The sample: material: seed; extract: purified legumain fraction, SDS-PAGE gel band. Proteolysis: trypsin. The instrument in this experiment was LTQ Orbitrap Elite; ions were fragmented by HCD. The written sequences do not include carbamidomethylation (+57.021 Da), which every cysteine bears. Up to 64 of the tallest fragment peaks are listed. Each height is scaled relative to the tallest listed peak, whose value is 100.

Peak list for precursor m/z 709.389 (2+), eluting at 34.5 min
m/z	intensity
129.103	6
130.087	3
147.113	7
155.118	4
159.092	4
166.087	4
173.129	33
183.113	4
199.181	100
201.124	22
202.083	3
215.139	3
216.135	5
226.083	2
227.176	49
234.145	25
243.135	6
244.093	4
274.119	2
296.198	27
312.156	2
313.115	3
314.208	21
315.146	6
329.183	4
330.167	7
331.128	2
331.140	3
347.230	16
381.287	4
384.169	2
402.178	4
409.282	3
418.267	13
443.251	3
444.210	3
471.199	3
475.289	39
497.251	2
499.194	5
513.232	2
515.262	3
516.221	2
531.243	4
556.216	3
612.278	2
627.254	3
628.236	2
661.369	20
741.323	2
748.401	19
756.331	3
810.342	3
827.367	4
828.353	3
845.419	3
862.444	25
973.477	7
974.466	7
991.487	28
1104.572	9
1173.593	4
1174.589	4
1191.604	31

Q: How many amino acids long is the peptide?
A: A total of 13 residues.

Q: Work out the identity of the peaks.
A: 147.113 y1, 234.145 y2, 347.230 y3, 418.267 y4, 475.289 y5, 661.369 y6, 748.401 y7, 862.444 y8, 991.487 y9, 1104.572 y10, 1191.604 y11, 227.176 b2, 314.208 b3, 129.103 y1-H2O, 130.087 y1-NH3, 216.135 y2-H2O, 845.419 y8-NH3, 973.477 y9-H2O, 974.466 y9-NH3, 1173.593 y11-H2O, 296.198 b3-H2O, 409.282 b4-H2O, 199.181 a2, 173.129 int(IS-CO), 183.113 int(IS-H2O), 201.124 int(IS), 202.083 int(NS), 215.139 int(LE-CO), 226.083 int(EN-H2O), 243.135 int(LE), 244.093 int(EN), 274.119 int(SW), 312.156 int(SLE-H2O), 313.115 int(ENS-H2O), 315.146 int(WGA), 329.183 int(GALS), 330.167 int(SLE), 331.128 int(ENS), 331.140 int(SWG), 402.178 int(SWGA), 443.251 int(ISLE), 444.210 int(SLEN), 159.092 imm. W, 1174.589 y11-H2O isotope

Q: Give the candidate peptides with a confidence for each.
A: IISLENSWGALSK (99%)

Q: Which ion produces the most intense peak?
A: Peak at m/z 199.181, assigned a2: the first 2 residues (II), charge 1+, minus CO.